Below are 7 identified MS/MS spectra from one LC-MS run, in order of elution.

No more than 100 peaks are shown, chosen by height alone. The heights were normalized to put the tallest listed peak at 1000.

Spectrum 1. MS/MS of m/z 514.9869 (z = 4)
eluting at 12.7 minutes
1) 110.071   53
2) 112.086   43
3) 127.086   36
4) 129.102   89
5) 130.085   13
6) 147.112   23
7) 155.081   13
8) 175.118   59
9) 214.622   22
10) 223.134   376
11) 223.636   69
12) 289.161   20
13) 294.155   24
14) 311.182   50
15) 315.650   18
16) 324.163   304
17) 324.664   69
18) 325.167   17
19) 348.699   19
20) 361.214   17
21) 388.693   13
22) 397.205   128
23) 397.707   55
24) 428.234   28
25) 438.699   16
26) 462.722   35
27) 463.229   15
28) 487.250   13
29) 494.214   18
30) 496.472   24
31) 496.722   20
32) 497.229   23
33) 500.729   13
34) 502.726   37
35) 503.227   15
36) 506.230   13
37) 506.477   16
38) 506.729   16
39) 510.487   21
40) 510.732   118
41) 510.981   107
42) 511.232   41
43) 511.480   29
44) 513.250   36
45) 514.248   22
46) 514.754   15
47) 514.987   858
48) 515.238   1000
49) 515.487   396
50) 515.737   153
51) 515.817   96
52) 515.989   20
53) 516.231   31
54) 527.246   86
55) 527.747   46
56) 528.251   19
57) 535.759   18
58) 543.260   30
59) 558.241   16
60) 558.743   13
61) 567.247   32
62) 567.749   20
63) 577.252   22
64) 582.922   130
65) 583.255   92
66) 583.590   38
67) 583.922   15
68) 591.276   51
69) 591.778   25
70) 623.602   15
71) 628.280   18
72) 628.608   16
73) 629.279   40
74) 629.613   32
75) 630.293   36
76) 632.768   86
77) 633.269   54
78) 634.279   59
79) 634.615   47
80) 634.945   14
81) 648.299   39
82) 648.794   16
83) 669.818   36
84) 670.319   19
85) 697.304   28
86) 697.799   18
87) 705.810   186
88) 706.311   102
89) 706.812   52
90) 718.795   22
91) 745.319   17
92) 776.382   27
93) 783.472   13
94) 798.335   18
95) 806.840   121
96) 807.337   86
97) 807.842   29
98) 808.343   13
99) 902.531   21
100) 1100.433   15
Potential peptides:
- GPRPGRGDMEQNDSDNRR - confident, 99%
Peaks accounted for: {"515.24": "prec^4+ iso1", "514.99": "prec^4+", "515.49": "prec^4+ iso2", "223.13": "y3^2+", "324.16": "y5^2+", "705.81": "b13^2+", "515.74": "prec^4+ iso3", "582.92": "y15^3+", "397.21": "b8^2+", "806.84": "b15^2+", "510.73": "prec-NH3^4+", "510.98": "prec-NH3^4+ iso1", "706.31": "b13^2+ iso1", "583.26": "y15^3+ iso1", "807.34": "b15^2+ iso1", "632.77": "y10^2+", "527.25": "b10^2+", "223.64": "y3^2+ iso1", "324.66": "y5^2+ iso1", "175.12": "y1", "397.71": "b8^2+ iso1", "633.27": "y10^2+ iso1", "706.81": "b13^2+ iso2", "591.28": "b11^2+", "311.18": "b3", "527.75": "b10^2+ iso1", "112.09": "immonium R-NH3", "511.23": "prec-NH3^4+ iso2", "648.30": "b12^2+", "583.59": "y15^3+ iso2", "502.73": "y8^2+", "630.29": "y5-NH3", "127.09": "a2", "462.72": "b9^2+", "567.25": "y9^2+", "543.26": "y4-NH3", "807.84": "b15^2+ iso2", "511.48": "prec-NH3^4+ iso3", "428.23": "y3-NH3", "776.38": "b8-NH3", "591.78": "b11^2+ iso1", "294.16": "b3-NH3", "718.80": "y12^2+", "214.62": "y3-NH3^2+", "510.49": "prec-H2O^4+", "567.75": "y9^2+ iso1", "528.25": "b10^2+ iso2", "494.21": "y8-NH3^2+", "315.65": "y5-NH3^2+", "628.28": "b17^3+", "745.32": "y6-NH3", "325.17": "y5^2+ iso2", "558.24": "y9-H2O^2+", "438.70": "y7^2+", "503.23": "y8^2+ iso1", "583.92": "y15^3+ iso3", "155.08": "b2", "808.34": "b15^2+ iso3", "500.73": "y17^4+", "558.74": "y9-H2O^2+ iso1", "388.69": "b8-NH3^2+"}

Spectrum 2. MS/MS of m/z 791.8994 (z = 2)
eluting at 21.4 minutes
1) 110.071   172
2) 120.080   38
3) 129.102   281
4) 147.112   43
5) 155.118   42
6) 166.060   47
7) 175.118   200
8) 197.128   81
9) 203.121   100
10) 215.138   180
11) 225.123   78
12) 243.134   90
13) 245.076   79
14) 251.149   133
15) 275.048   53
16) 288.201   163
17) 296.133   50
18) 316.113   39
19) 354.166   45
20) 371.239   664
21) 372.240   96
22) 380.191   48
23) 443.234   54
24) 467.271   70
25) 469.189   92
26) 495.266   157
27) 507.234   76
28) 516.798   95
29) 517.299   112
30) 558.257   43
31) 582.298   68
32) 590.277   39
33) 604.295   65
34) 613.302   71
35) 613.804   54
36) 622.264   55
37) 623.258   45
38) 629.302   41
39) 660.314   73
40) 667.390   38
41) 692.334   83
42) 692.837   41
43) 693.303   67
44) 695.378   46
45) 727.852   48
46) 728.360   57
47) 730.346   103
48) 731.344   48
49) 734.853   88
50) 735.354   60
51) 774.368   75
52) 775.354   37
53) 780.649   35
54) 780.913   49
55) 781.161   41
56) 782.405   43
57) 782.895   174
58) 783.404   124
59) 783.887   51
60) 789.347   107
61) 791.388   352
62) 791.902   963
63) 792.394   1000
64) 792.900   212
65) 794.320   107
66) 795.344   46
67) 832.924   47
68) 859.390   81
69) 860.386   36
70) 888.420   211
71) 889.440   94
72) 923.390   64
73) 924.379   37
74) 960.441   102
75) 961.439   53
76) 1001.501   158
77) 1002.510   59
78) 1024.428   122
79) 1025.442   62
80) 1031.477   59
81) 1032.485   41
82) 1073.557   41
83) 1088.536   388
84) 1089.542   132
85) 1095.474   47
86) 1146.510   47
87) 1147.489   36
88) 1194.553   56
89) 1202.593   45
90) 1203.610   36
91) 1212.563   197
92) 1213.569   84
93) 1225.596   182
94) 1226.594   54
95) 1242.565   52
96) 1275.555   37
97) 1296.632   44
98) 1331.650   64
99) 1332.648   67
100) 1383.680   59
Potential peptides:
- KASAHSIVEC[+71.0371]DPVR - probable, 90%
Peaks accounted for: {"791.90": "prec^2+", "371.24": "y3", "1088.54": "y9", "888.42": "y7", "175.12": "y1", "1212.56": "b11", "1225.60": "y10", "782.90": "prec-H2O^2+", "110.07": "immonium H", "1001.50": "y8", "495.27": "b5", "1089.54": "y9 iso1", "789.35": "y6", "372.24": "y3 iso1", "1213.57": "b11 iso1", "692.33": "y12^2+", "197.13": "internal-PV", "660.31": "y5", "613.30": "y10^2+", "467.27": "a5", "582.30": "b6", "604.30": "y10-H2O^2+", "1002.51": "y8 iso1", "728.36": "y13^2+ iso1", "1194.55": "b11-H2O", "613.80": "y10^2+ iso1", "1226.59": "y10 iso1", "296.13": "internal-SAH", "727.85": "y13^2+", "695.38": "b7", "1296.63": "y11", "692.84": "y12^2+ iso1", "667.39": "a7"}
Probable second peptide in the scan: ELEDATETADAM[+15.9949]NR (2+, m/z 791.34): b2 243.13, y4 507.23, y8 923.39, y9 1024.43, y10 1095.47

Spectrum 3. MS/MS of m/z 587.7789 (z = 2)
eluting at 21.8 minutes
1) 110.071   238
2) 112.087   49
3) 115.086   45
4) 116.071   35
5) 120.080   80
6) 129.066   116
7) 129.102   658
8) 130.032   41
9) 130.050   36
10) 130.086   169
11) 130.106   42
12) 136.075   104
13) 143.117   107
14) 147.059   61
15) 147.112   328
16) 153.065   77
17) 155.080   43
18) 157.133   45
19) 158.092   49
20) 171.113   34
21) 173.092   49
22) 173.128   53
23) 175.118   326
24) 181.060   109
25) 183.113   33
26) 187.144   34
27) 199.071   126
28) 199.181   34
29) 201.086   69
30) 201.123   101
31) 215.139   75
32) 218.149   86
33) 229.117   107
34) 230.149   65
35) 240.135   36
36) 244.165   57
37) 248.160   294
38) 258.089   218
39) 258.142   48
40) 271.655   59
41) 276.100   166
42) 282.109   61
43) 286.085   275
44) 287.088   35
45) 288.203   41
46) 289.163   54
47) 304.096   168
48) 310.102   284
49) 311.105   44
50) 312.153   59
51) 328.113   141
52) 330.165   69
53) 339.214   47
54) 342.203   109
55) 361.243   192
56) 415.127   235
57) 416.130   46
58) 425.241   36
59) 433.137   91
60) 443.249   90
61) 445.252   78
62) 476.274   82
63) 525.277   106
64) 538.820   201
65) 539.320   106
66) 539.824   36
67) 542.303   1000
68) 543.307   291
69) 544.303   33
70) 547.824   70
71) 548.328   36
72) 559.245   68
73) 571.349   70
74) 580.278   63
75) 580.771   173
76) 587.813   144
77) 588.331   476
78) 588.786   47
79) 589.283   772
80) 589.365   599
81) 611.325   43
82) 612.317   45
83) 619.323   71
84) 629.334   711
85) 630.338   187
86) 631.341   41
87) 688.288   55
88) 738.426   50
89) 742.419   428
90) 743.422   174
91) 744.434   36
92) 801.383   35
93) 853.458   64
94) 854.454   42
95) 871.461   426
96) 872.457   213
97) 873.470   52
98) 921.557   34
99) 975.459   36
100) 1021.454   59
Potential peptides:
- EC[+71.0371]ELSPGVNR - probable, 90%
Peaks accounted for: {"542.30": "y5", "629.33": "y6", "742.42": "y7", "871.46": "y8", "175.12": "y1", "543.31": "y5 iso1", "286.09": "b2-H2O", "415.13": "b3-H2O", "872.46": "y8 iso1", "630.34": "y6 iso1", "743.42": "y7 iso1", "304.10": "b2", "276.10": "a2", "525.28": "y5-NH3", "433.14": "b3", "445.25": "y4", "330.17": "internal-ELS", "853.46": "y8-H2O", "312.15": "internal-ELS-H2O", "271.66": "y5^2+", "289.16": "y2", "158.09": "y1-NH3", "112.09": "immonium R-NH3", "416.13": "b3-H2O iso1", "611.33": "y6-H2O", "854.45": "y8-H2O iso1", "631.34": "y6 iso2", "287.09": "b2-H2O iso1"}

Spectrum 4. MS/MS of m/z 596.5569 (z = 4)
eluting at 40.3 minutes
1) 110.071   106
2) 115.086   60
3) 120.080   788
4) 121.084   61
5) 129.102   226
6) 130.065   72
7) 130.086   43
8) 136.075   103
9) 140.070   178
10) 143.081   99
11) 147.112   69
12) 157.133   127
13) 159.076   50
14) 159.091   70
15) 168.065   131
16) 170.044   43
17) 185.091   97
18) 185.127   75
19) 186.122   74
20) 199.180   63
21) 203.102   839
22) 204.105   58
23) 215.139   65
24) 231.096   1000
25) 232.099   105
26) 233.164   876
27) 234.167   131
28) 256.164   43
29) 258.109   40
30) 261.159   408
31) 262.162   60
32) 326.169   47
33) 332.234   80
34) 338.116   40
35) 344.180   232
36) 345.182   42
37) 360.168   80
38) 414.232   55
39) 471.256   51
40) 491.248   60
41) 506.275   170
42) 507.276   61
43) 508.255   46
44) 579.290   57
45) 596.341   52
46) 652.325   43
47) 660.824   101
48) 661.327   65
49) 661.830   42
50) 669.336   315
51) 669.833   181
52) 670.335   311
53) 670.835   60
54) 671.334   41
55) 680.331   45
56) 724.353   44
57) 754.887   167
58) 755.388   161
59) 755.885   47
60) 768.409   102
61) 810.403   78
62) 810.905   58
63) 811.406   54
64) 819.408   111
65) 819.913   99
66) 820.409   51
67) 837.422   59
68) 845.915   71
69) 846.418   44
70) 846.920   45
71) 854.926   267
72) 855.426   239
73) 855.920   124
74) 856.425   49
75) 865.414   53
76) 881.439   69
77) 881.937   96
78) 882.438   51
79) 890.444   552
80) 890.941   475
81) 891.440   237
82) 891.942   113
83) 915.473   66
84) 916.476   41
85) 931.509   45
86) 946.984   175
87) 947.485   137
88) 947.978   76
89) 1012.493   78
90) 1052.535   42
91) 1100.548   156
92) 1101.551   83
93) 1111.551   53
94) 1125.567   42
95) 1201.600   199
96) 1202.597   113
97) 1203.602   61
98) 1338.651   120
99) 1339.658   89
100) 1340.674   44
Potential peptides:
- TELFIAAEGIHTGQFVYC[+71.0371]GKK - probable, 90%
Peaks accounted for: {"231.10": "b2", "233.16": "internal-LF-CO", "203.10": "a2", "120.08": "immonium F", "890.44": "y16^2+", "890.94": "y16^2+ iso1", "261.16": "internal-LF", "669.34": "y5", "854.93": "y15^2+", "855.43": "y15^2+ iso1", "891.44": "y16^2+ iso2", "344.18": "b3", "129.10": "y1-H2O", "1201.60": "y10", "946.98": "y17^2+", "506.28": "y4", "754.89": "y13^2+", "755.39": "y13^2+ iso1", "1100.55": "y9", "947.49": "y17^2+ iso1", "234.17": "internal-LF-CO iso1", "157.13": "internal-IA-CO", "1338.65": "y11", "891.94": "y16^2+ iso3", "1202.60": "y10 iso1", "819.41": "y14^2+", "110.07": "immonium H", "232.10": "b2 iso1", "136.08": "immonium Y", "768.41": "y6", "660.82": "y11-H2O^2+", "143.08": "internal-AA", "819.91": "y14^2+ iso1", "881.94": "y16-NH3^2+", "1339.66": "y11 iso1", "1101.55": "y9 iso1", "360.17": "internal-C[+71.0371]GK", "810.40": "y14-H2O^2+", "947.98": "y17^2+ iso2", "185.13": "internal-IA", "186.12": "internal-GK", "845.92": "y15-H2O^2+", "881.44": "y16-H2O^2+", "147.11": "y1", "915.47": "y7", "661.33": "y11-H2O^2+ iso1", "121.08": "immonium F iso1", "1203.60": "y10 iso2", "507.28": "y4 iso1", "262.16": "internal-LF iso1", "491.25": "b4", "115.09": "internal-AA-CO", "810.91": "y14-H2O^2+ iso1", "204.11": "a2 iso1", "811.41": "y14-H2O^2+ iso2", "882.44": "y16-NH3^2+ iso1", "820.41": "y14^2+ iso2", "159.08": "internal-TG", "326.17": "b3-H2O", "755.89": "y13^2+ iso2", "846.92": "y15-H2O^2+ iso2", "846.42": "y15-H2O^2+ iso1", "130.09": "y1-NH3", "256.16": "internal-IAA", "661.83": "y11-H2O^2+ iso2", "345.18": "b3 iso1", "916.48": "y7 iso1", "258.11": "internal-AEG", "338.12": "internal-YC[+71.0371]"}

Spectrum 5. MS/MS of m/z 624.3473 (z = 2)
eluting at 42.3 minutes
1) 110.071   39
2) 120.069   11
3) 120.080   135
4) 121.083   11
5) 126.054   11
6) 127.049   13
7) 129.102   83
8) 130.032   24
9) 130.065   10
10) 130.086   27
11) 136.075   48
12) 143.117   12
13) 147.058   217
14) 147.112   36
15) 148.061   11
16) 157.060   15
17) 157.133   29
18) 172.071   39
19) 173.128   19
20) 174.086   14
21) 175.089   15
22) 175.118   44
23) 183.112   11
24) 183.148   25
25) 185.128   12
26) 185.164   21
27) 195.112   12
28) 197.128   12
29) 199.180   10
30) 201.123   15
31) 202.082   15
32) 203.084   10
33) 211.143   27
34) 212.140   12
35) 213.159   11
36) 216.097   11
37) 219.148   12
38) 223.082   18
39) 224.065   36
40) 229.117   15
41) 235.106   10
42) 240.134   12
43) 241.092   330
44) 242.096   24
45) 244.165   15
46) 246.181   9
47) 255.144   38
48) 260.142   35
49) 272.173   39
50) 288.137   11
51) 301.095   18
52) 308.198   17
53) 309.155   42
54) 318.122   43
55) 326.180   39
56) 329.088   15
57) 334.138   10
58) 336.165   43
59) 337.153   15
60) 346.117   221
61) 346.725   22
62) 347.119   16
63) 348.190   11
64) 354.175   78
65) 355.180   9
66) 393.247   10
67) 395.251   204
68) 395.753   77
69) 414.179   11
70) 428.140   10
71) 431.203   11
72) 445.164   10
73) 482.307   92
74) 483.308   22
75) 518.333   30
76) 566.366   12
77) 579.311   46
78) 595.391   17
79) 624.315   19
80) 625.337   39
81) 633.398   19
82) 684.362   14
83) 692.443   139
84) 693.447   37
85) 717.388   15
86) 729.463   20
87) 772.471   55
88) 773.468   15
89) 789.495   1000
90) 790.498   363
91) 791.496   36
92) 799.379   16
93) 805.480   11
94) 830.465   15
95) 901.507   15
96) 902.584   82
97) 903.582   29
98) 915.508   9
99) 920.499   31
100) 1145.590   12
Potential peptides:
- GNC[+71.0371]LPPLPLPR - probable, 90%
Peaks accounted for: {"789.50": "y7", "790.50": "y7 iso1", "346.12": "b3", "395.25": "y7^2+", "692.44": "y6", "482.31": "y4", "902.58": "y8", "395.75": "y7^2+ iso1", "772.47": "y7-NH3", "175.12": "y1", "318.12": "a3", "272.17": "y2", "172.07": "b2", "255.14": "y2-NH3", "693.45": "y6 iso1", "791.50": "y7 iso2", "260.14": "internal-C[+71.0371]L-CO", "518.33": "internal-PPLPL", "903.58": "y8 iso1", "211.14": "internal-LP", "183.15": "internal-LP-CO", "346.73": "y6^2+", "483.31": "y4 iso1", "595.39": "y5", "308.20": "internal-LPP", "347.12": "b3 iso1", "329.09": "b3-NH3", "773.47": "y7-NH3 iso1", "195.11": "internal-PP", "288.14": "internal-C[+71.0371]L"}

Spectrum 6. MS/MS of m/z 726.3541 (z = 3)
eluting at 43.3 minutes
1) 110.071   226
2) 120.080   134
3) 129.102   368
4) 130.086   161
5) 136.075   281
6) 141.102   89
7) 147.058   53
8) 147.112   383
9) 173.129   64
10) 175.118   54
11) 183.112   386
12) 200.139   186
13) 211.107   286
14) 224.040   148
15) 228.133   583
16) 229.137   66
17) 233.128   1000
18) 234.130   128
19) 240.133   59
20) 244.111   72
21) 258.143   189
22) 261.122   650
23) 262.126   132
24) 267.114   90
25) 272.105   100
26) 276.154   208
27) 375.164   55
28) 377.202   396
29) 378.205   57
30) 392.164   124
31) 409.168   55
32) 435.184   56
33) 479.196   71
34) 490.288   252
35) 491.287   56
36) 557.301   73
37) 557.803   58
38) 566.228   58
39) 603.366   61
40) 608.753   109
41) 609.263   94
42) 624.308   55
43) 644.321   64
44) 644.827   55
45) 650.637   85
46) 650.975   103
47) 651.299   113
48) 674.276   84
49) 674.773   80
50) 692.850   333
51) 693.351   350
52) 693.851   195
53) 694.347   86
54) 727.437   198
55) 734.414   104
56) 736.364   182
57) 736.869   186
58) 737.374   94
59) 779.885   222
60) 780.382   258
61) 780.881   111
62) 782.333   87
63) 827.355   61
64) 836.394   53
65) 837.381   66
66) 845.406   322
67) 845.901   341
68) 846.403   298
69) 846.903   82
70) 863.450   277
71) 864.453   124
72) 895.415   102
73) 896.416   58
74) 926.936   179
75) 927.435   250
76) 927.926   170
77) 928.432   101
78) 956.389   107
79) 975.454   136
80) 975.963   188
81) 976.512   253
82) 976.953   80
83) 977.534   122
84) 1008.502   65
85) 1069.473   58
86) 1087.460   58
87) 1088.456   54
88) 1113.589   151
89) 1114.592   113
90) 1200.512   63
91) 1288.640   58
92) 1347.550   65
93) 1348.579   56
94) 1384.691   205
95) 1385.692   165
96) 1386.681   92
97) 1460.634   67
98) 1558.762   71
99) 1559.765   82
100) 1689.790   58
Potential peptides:
- INPYMSSPC[+71.0371]HIEMILTEK - probable, 90%
Peaks accounted for: {"233.13": "internal-PY-CO", "261.12": "internal-PY", "228.13": "b2", "377.20": "y3", "147.11": "y1", "129.10": "y1-H2O", "693.35": "y11^2+ iso1", "845.90": "y14^2+ iso1", "692.85": "y11^2+", "845.41": "y14^2+", "846.40": "y14^2+ iso2", "211.11": "b2-NH3", "136.08": "immonium Y", "863.45": "y7", "780.38": "y13^2+ iso1", "490.29": "y4", "927.44": "y15^2+ iso1", "110.07": "immonium H", "779.89": "y13^2+", "276.15": "y2", "1384.69": "y11", "693.85": "y11^2+ iso2", "258.14": "y2-H2O", "975.96": "y16^2+ iso1", "736.87": "y12^2+ iso1", "200.14": "a2", "736.36": "y12^2+", "926.94": "y15^2+", "1385.69": "y11 iso1", "130.09": "y1-NH3", "1113.59": "y9", "975.45": "y16^2+", "262.13": "internal-PY iso1", "234.13": "internal-PY-CO iso1", "392.16": "internal-PYM", "864.45": "y7 iso1", "1114.59": "y9 iso1", "780.88": "y13^2+ iso2", "734.41": "y6", "650.98": "y16^3+ iso1", "272.11": "internal-PC[+71.0371]", "737.37": "y12^2+ iso2", "782.33": "internal-PC[+71.0371]HIEM", "694.35": "y11^2+ iso3", "650.64": "y16^3+", "1559.77": "y13 iso1", "846.90": "y14^2+ iso3", "557.30": "y9^2+", "244.11": "internal-PC[+71.0371]-CO", "1558.76": "y13", "479.20": "internal-PYMS", "229.14": "b2 iso1", "644.32": "y10^2+", "603.37": "y5", "566.23": "internal-PYMSS", "557.80": "y9^2+ iso1", "1689.79": "y14", "378.21": "y3 iso1", "644.83": "y10^2+ iso1", "375.16": "internal-NPY", "836.39": "y14-H2O^2+"}

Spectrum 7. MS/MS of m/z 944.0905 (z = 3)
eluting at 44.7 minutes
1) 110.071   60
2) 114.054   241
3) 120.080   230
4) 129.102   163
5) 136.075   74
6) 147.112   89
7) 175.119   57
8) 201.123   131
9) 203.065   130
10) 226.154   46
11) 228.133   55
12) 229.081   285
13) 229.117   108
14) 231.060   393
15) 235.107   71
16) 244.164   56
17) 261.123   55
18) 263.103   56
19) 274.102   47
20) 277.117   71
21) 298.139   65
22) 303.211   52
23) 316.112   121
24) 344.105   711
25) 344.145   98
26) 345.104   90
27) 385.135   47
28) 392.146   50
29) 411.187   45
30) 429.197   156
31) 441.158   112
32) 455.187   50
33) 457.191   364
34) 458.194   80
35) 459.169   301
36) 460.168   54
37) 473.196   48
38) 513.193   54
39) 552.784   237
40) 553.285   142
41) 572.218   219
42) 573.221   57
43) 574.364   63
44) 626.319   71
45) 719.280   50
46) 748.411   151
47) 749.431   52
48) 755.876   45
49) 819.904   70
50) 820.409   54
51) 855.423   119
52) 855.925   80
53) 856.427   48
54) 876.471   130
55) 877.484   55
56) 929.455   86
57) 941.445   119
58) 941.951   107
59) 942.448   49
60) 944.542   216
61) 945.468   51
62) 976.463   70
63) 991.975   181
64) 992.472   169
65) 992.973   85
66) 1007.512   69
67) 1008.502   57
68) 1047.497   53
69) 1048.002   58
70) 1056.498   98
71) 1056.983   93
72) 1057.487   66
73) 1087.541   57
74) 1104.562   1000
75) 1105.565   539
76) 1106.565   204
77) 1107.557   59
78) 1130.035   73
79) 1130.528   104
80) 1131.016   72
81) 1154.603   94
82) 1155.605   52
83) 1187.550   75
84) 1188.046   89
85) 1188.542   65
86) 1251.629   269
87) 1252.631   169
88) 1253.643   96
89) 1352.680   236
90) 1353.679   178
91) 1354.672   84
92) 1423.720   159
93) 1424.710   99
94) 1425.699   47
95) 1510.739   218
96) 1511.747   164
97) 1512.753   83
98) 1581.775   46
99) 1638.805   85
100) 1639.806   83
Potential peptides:
- [+42.0106]-ADDLDFETGDAGASATFPMQC[+71.0371]SALRK - probable, 90%
Peaks accounted for: {"1104.56": "y9", "344.11": "b3", "1105.57": "y9 iso1", "231.06": "internal-DD", "457.19": "b4", "459.17": "internal-DDLD", "229.08": "b2", "1251.63": "y10", "114.05": "b1", "552.78": "y9^2+", "1352.68": "y11", "120.08": "immonium F", "572.22": "b5", "1510.74": "y13", "1106.57": "y9 iso2", "991.98": "y19^2+", "1353.68": "y11 iso1", "1252.63": "y10 iso1", "992.47": "y19^2+ iso1", "1511.75": "y13 iso1", "129.10": "y1-H2O", "1423.72": "y12", "429.20": "a4", "748.41": "y6", "553.29": "y9^2+ iso1", "201.12": "internal-DL-CO", "203.07": "internal-DD-CO", "876.47": "y7", "316.11": "a3", "855.42": "y16^2+", "941.45": "y18^2+", "229.12": "internal-DL", "941.95": "y18^2+ iso1", "1130.53": "y21^2+ iso1", "344.15": "internal-DDL", "1056.50": "y20^2+", "1253.64": "y10 iso2", "1188.05": "y22^2+ iso1", "147.11": "y1", "1638.81": "y15", "992.97": "y19^2+ iso2", "1354.67": "y11 iso2", "1512.75": "y13 iso2", "1639.81": "y15 iso1", "855.93": "y16^2+ iso1", "458.19": "b4 iso1", "1187.55": "y22^2+", "1130.04": "y21^2+", "277.12": "internal-FE", "626.32": "y10^2+", "235.11": "internal-DF-CO", "819.90": "y15^2+", "1007.51": "y8", "1188.54": "y22^2+ iso2", "574.36": "y5", "1048.00": "y20-H2O^2+ iso1", "573.22": "b5 iso1", "1087.54": "y9-NH3", "263.10": "internal-DF", "820.41": "y15^2+ iso1", "460.17": "internal-DDLD iso1", "1047.50": "y20-H2O^2+", "303.21": "y2", "719.28": "b6", "392.15": "internal-DFE", "942.45": "y18^2+ iso2", "856.43": "y16^2+ iso2", "274.10": "internal-TGD", "1581.78": "y14", "755.88": "y13^2+"}

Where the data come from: Species sampled: Homo sapiens. Conditions of this sample: strain: A549; material: cell lysate immunoprecipitate; genotype: FGFR3 overexpression; extract: anti-FLAG immunoprecipitation. Proteins were cut into peptides with trypsin. Mass spectrometer: Orbitrap Exploris 480. Fragmentation method: HCD.